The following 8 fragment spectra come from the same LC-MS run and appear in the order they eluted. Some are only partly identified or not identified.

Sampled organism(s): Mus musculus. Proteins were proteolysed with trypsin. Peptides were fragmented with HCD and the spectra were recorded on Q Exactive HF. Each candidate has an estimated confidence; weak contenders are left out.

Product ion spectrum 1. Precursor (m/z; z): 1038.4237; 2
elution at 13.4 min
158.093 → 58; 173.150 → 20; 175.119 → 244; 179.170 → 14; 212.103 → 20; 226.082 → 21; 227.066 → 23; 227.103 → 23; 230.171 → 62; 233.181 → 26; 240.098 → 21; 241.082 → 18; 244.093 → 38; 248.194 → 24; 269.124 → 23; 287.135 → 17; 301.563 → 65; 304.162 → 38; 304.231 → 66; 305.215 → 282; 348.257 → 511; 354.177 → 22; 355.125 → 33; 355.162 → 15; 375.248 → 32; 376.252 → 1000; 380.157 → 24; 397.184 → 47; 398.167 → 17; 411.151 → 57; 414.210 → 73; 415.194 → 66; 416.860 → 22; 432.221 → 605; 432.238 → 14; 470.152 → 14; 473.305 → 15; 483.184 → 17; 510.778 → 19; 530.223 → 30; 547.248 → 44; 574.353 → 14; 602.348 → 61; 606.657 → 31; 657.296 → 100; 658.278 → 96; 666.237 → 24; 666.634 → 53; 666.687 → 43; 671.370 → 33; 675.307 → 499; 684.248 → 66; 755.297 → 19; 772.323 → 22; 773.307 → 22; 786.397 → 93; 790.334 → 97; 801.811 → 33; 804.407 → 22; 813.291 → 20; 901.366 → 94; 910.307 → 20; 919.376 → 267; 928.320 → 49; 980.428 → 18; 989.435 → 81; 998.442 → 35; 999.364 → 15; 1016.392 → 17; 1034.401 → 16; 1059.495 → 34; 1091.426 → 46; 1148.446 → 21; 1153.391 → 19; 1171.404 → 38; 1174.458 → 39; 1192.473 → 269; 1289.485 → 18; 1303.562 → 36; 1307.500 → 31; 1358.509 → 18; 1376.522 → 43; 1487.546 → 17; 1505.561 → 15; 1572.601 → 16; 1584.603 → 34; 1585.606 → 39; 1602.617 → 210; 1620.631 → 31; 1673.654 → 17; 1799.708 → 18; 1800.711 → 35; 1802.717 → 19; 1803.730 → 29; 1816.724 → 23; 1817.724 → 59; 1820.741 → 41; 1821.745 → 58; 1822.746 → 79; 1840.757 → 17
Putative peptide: [+304.2071]-APES[+79.9663]DTGDEDQDQER
Probability correct: 0.99
Ion assignments:
158.093,y1-NH3
175.119,y1
227.103,PE internal
244.093,DQ internal
287.135,y2-NH3
304.162,y2
305.215,tag ion
348.257,a1
376.252,b1
414.210,y3-H2O
415.194,y3-NH3
432.221,y3
473.305,b2
530.223,y4-NH3
547.248,y4
574.353,a3
602.348,b3
657.296,y5-H2O
658.278,y5-NH3
671.370,b4-H3PO4
675.307,y5
772.323,y6-H2O
773.307,y6-NH3
786.397,b5-H3PO4
790.334,y6
801.811,y14-H3PO4 2+
901.366,y7-H2O
919.376,y7
989.435,precursor-H3PO4 2+
1016.392,y8-H2O
1034.401,y8
1059.495,b8-H3PO4
1091.426,y9
1174.458,y10-H2O
1192.473,y10
1289.485,y11-H2O
1303.562,b10-H3PO4
1307.500,y11
1376.522,y12-H3PO4
1505.561,y13-H3PO4
1602.617,y14-H3PO4

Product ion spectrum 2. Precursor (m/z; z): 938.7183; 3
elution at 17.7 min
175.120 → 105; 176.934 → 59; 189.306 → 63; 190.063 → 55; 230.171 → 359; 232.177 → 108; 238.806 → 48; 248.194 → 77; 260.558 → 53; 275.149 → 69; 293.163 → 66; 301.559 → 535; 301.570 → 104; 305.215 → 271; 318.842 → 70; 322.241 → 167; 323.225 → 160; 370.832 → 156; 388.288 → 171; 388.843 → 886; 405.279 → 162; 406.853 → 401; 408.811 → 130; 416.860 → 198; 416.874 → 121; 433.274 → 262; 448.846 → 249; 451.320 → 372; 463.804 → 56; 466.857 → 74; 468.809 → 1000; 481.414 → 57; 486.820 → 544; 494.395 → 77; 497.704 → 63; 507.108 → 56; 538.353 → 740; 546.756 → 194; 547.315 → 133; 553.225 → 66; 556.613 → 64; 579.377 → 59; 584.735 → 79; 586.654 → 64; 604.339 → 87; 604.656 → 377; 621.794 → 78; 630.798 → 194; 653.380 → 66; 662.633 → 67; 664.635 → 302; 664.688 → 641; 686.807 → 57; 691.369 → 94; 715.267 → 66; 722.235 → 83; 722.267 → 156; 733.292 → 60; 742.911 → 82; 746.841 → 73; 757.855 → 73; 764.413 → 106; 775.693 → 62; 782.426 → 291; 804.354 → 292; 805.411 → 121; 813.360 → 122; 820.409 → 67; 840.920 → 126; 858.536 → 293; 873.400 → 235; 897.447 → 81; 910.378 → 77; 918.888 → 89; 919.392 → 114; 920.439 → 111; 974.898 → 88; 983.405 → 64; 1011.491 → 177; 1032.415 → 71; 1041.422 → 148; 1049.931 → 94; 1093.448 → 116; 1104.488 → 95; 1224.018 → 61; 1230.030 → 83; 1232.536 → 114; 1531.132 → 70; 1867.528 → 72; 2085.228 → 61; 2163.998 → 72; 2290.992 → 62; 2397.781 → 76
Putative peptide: [+304.2071]-QNGSNDS[+79.9663]DRYS[+79.9663]DNDEDSK[+304.2071]
Probability correct: 0.85
Other possibilities: [+304.2071]-QNGSNDS[+79.9663]DRY[+79.9663]SDNDEDSK[+304.2071], probability 0.10
Same sequence; the site is what is uncertain.
Ion assignments (best match):
305.215,tag ion
405.279,a1
433.274,b1
451.320,y1
538.353,y2
547.315,b2
604.339,b3
630.798,b9-H3PO4 2+
653.380,y3
691.369,b4
757.855,y10-H3PO4 2+
764.413,y4-H2O
782.426,y4
805.411,b5
897.447,y5
920.439,b6
1011.491,y6
1104.488,b8-H3PO4

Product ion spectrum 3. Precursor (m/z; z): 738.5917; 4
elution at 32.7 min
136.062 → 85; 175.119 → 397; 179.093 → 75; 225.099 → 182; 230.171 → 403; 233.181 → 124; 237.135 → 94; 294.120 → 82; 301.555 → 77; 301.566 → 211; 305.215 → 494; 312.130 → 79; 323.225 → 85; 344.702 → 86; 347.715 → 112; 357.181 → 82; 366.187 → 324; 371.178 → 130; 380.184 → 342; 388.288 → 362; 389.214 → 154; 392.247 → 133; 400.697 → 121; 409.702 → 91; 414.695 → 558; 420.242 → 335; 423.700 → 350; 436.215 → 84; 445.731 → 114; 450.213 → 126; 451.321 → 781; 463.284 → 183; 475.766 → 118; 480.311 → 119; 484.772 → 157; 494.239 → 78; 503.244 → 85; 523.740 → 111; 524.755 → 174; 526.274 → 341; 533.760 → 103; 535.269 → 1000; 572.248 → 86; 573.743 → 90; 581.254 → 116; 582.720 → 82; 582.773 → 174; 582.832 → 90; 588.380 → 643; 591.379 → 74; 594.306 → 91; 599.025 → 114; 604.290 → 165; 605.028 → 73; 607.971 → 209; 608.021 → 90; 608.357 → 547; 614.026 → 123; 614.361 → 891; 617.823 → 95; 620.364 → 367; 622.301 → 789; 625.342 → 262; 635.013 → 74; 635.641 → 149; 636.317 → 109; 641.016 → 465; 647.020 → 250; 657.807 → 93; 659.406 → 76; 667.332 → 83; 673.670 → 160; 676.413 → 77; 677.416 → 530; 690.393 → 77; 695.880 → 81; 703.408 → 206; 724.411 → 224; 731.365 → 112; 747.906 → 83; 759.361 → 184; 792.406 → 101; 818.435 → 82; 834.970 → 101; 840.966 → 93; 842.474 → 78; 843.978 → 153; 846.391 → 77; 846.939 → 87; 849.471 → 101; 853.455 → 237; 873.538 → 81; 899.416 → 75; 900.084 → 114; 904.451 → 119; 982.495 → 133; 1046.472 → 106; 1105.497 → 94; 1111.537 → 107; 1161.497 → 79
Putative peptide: [+304.2071]-DDSHSAEDS[+79.9663]EDEK[+304.2071]DDHK[+304.2071]
Probability correct: 0.99
Ion assignments:
294.120,SHS-H2O internal
305.215,tag ion
312.130,SHS internal
371.178,b4-H2O 2+
380.184,b4 2+
392.247,a1
414.695,b5-H2O 2+
420.242,b1
423.700,b5 2+
450.213,b6-H2O 2+
451.321,y1
523.740,b7 2+
535.269,b2
572.248,b8-H2O 2+
581.254,b8 2+
588.380,y2
594.306,a3
604.290,b3-H2O
605.028,y15 4+
622.301,b3
690.393,y6 2+
703.408,y3
731.365,a4
747.906,y7 2+
759.361,b4
792.406,DEK[+304.2071]D internal
818.435,y4
846.391,b5
846.939,y9-H3PO4 2+
899.416,b6-H2O
904.451,y10-H3PO4 2+
1046.472,b7
1161.497,b8

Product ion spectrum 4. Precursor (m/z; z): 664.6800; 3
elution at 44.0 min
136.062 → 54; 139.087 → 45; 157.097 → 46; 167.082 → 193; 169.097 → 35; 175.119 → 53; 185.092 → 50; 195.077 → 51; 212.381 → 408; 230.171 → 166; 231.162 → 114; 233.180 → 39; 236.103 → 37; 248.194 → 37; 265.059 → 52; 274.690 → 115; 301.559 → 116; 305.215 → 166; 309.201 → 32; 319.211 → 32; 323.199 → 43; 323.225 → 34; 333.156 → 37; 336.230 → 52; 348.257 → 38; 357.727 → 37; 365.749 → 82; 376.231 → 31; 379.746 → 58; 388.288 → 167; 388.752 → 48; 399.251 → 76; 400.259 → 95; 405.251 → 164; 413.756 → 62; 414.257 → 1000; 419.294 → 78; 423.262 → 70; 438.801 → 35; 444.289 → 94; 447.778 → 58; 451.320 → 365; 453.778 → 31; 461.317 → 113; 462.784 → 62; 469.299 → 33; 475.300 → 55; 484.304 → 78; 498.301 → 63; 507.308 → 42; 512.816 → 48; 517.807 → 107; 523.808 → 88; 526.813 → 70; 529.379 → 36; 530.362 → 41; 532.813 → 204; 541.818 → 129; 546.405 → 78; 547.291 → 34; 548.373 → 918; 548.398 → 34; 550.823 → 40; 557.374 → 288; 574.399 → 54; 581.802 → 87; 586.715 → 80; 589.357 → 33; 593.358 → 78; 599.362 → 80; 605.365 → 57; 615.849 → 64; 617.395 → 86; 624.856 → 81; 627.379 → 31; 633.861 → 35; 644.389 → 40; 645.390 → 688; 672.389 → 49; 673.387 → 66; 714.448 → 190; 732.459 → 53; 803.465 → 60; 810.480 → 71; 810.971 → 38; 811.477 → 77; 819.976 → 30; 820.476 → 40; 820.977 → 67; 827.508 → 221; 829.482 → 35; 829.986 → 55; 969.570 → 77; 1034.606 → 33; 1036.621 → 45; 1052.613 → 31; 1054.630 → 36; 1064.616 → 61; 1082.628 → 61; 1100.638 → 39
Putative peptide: [+304.2071]-RLPSS[+79.9663]PASPS[+79.9663]PK[+304.2071]
Probability correct: 0.98
Ion assignments:
157.097,PS-CO internal
167.082,PS-H2O internal
169.097,PA internal
185.092,PS internal
231.162,b1 2+
265.059,S[+79.9663]P internal
274.690,y2 2+
305.215,tag ion
309.201,y3-H3PO4 2+
336.230,b3 2+
357.727,y4-H3PO4 2+
379.746,b4 2+
414.257,b5-H3PO4 2+
451.320,y1
461.317,b1
462.784,b6-H3PO4 2+
498.301,b7-H3PO4 2+
530.362,y2-H2O
541.818,b8-H3PO4 2+
546.405,a2
547.291,b7 2+
548.373,y2
557.374,b2-NH3
574.399,b2
581.802,b8-H2O 2+
617.395,y3-H3PO4
714.448,y4-H3PO4
827.508,b5-H3PO4
969.570,y7-H3PO4
1082.628,b8-H3PO4

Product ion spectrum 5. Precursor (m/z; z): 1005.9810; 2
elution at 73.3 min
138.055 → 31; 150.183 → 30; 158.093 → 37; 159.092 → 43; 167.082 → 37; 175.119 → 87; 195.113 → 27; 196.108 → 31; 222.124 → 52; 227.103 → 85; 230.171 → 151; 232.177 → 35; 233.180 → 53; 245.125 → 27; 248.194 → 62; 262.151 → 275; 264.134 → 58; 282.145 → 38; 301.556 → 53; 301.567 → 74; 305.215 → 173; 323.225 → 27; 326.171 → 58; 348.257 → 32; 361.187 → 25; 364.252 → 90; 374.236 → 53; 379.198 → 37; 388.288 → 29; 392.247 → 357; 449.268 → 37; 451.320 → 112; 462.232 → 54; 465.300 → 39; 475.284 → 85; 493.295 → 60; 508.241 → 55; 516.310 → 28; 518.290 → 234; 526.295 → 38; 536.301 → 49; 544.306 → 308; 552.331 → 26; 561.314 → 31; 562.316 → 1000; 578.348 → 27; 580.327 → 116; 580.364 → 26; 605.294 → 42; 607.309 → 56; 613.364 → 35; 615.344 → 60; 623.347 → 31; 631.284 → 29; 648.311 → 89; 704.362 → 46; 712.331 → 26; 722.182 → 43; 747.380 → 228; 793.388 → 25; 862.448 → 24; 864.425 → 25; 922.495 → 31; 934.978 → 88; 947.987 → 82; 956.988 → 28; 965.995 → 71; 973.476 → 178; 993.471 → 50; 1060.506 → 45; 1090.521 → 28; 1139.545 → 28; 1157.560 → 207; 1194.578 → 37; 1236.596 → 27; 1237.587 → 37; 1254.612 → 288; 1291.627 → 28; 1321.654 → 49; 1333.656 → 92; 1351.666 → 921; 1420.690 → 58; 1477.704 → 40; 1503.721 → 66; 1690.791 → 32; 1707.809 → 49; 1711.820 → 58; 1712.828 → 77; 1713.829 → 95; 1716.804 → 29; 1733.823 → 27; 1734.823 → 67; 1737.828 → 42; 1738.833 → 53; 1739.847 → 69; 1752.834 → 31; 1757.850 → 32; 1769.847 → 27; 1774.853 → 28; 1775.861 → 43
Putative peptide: [+304.2071]-STS[+79.9663]PPPSPEVWAESR
Probability correct: 0.99
Ion assignments:
158.093,y1-NH3
159.092,immonium W
175.119,y1
195.113,PP internal
227.103,PE internal
245.125,y2-NH3
262.151,y2
264.134,PPS-H2O internal
282.145,PPS internal
305.215,tag ion
326.171,PEV internal
364.252,a1
379.198,PPPS internal
392.247,b1
462.232,y4
465.300,a2
475.284,b2-H2O
493.295,b2
508.241,PPSPE internal
562.316,b3-H3PO4
605.294,PPPSPE internal
607.309,PPSPEV internal
631.284,y5-NH3
648.311,y5
712.331,PEVWAE internal
747.380,y6
956.988,precursor-H3PO4 2+
973.476,y8
1060.506,y9
1139.545,y10-H2O
1157.560,y10
1236.596,y11-H2O
1237.587,y11-NH3
1254.612,y11
1333.656,y12-H2O
1351.666,y12
1420.690,y13-H3PO4

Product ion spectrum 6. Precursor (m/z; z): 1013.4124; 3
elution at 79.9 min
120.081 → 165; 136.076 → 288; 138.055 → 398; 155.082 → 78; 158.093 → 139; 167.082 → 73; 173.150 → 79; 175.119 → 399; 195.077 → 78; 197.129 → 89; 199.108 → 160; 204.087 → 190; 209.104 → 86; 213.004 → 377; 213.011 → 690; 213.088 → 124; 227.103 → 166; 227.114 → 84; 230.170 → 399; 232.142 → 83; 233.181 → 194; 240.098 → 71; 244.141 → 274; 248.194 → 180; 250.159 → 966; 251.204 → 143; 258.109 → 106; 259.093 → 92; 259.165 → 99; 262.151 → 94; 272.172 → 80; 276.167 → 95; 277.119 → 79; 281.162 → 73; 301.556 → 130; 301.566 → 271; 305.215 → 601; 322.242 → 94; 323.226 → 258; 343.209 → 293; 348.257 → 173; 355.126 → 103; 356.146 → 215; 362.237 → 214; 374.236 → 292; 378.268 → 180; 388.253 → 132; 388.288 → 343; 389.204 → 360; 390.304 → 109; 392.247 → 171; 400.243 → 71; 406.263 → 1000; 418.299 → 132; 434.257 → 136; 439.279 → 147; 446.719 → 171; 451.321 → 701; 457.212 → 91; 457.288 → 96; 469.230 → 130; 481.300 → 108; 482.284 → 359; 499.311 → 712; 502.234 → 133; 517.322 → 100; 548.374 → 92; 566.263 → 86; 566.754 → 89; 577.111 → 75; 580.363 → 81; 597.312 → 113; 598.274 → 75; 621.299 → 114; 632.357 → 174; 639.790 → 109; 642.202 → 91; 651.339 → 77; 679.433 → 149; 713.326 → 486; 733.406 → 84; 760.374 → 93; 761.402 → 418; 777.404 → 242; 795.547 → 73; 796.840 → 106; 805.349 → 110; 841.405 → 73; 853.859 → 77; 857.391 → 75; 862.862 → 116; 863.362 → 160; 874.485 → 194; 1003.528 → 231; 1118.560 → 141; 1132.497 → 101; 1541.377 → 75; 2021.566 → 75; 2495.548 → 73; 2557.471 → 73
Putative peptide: [+304.2071]-TPEELEDDS[+79.9663]DFEQEDYDVRS[+79.9663]R
Probability correct: 0.99
Ion assignments:
120.081,immonium F
136.076,immonium Y
158.093,y1-NH3
175.119,y1
244.141,y2-H3PO4
250.159,y4-H3PO4 2+
305.215,tag ion
356.146,PEE internal
378.268,a1
389.204,y6-H3PO4 2+
400.243,y3-H3PO4
406.263,b1
446.719,y7-H3PO4 2+
469.230,PEEL internal
499.311,y4-H3PO4
598.274,PEELE internal
632.357,b3
639.790,y10-H3PO4 2+
713.326,y11-H3PO4 2+
733.406,a4
761.402,b4
777.404,y6-H3PO4
874.485,b5
1003.528,b6
1118.560,b7

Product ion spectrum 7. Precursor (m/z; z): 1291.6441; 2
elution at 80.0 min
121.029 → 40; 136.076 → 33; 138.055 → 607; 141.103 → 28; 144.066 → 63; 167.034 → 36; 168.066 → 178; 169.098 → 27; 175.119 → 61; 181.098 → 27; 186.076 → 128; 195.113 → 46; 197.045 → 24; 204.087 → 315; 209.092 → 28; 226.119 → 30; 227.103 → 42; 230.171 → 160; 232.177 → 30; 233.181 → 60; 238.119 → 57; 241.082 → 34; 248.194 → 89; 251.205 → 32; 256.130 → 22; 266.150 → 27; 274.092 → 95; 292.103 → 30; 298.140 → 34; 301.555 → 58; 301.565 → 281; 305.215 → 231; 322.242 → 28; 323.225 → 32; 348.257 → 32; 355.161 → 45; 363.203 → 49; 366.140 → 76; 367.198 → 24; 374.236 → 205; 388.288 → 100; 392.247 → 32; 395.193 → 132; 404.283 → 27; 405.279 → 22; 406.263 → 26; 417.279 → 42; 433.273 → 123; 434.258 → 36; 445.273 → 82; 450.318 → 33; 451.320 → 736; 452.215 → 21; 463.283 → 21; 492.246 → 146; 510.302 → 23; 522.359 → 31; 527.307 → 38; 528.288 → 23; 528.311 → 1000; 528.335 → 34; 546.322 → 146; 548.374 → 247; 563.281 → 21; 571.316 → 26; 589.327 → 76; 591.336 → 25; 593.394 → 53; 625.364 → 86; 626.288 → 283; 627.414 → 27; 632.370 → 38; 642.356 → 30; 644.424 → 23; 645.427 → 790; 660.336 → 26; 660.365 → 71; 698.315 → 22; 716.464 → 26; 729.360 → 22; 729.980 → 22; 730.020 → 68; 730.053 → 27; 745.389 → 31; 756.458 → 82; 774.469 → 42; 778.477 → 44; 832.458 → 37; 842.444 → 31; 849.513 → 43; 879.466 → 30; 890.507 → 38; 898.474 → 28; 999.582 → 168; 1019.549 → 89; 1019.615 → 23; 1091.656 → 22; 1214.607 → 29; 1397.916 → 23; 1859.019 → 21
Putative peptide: [+304.2071]-SAT[+79.9663]PPPAEPAS[+79.9663]LPQEPPK[+304.2071]
Probability correct: 0.70
Other possibilities: [+304.2071]-S[+79.9663]AT[+79.9663]PPPAEPASLPQEPPK[+304.2071], probability 0.10; [+304.2071]-S[+79.9663]ATPPPAEPAS[+79.9663]LPQEPPK[+304.2071], probability 0.10
Same sequence; the site is what is uncertain.
Ion assignments (best match):
266.150,PPA internal
298.140,PAE internal
305.215,tag ion
355.161,PQE internal
363.203,PPPA internal
392.247,b1
395.193,PPAE internal
445.273,b2-H2O
451.320,y1
452.215,PQEP internal
463.283,b2
492.246,PPPAE internal
546.322,b3-H3PO4
548.374,y2
563.281,PPAEPA internal
626.288,b3-H2O
627.414,y3-H2O
645.427,y3
756.458,y4-H2O
774.469,y4
999.582,y6

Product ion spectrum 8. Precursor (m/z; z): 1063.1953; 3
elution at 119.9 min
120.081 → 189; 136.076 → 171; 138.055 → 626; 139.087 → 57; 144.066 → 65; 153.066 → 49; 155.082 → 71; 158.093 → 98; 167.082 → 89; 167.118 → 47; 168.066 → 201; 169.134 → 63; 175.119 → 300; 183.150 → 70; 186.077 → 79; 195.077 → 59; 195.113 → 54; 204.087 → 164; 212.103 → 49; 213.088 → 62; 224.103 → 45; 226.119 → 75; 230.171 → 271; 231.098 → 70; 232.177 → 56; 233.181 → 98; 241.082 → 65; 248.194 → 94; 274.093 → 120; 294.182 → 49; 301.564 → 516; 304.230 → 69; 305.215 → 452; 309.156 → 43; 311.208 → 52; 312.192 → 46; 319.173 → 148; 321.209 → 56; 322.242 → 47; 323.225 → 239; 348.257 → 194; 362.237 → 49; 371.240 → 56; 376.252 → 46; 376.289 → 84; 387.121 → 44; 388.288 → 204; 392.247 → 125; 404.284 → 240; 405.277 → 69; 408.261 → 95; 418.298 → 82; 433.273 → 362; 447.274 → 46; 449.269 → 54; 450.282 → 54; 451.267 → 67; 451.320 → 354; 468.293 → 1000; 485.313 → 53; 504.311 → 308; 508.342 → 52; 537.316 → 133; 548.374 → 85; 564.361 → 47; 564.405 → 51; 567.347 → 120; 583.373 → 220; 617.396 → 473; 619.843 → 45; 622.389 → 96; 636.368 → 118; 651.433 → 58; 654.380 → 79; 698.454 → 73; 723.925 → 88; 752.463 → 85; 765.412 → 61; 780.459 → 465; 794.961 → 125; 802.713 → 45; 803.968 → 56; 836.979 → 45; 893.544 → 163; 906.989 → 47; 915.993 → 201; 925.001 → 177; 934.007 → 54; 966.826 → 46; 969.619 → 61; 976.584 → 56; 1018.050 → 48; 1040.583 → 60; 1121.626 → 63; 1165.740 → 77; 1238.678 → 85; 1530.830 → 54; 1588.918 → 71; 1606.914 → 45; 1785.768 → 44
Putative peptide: [+304.2071]-QALYLM[+15.9949]FDT[+79.9663]PQESPVK[+304.2071]S[+79.9663]PPVR
Probability correct: 0.90
Other possibilities: [+304.2071]-QALYLM[+15.9949]FDTPQES[+79.9663]PVK[+304.2071]S[+79.9663]PPVR, probability 0.10
Same sequence; the site is what is uncertain.
Ion assignments (best match):
120.081,immonium F
136.076,immonium Y
158.093,y1-NH3
175.119,y1
294.182,PPV internal
305.215,tag ion
371.240,y3
405.277,a1
433.273,b1
450.282,y4-H2O
451.267,y4-NH3
468.293,y4
485.313,y6-H3PO4 2+
504.311,b2
537.316,y5-H3PO4
583.373,y8-H3PO4 2+
617.396,b3
752.463,a4
780.459,b4
803.968,y12-H3PO4 2+
893.544,b5
969.619,y6-H3PO4
976.584,b6-CH4SO
1040.583,b6
1165.740,y8-H3PO4
1238.678,b8-CH4SO
1606.914,y12-H3PO4